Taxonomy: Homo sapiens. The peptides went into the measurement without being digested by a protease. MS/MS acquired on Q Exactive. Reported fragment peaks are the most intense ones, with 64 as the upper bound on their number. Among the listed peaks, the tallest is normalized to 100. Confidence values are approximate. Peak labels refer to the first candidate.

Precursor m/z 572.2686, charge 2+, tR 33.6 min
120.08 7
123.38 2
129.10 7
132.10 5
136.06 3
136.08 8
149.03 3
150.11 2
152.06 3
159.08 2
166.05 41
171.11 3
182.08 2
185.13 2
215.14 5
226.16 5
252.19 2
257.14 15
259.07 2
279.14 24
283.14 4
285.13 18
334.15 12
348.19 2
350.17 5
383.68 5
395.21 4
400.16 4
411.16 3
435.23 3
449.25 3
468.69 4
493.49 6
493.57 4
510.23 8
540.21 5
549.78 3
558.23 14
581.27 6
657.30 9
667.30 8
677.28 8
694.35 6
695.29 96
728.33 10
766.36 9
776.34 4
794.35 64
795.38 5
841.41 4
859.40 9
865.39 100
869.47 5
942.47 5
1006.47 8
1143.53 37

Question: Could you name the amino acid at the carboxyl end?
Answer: It is methionine (M).

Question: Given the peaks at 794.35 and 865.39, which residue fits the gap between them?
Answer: A gap of 71.04 fits alanine (A), residue mass 71.04.

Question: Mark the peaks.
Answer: 166.05 = y1, 279.14 = y2, 350.17 = y3, 449.25 = y4, 859.40 = y8, 1006.47 = y9, 285.13 = b2, 400.16 = b3, 558.23 = b5, 695.29 = b6, 794.35 = b7, 865.39 = b8, 215.14 = y2-CH4SO, 942.47 = y9-CH4SO, 540.21 = b5-H2O, 677.28 = b6-H2O, 776.34 = b7-H2O, 257.14 = a2, 667.30 = a6, 766.36 = a7, 1143.53 = parent, 159.08 = internal-AS, 171.11 = internal-VA, 185.13 = internal-AL, 395.21 = internal-ASHV, 411.16 = internal-DASH, 120.08 = Imm-F

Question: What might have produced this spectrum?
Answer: HFDASHVALM[+15.9949], 99%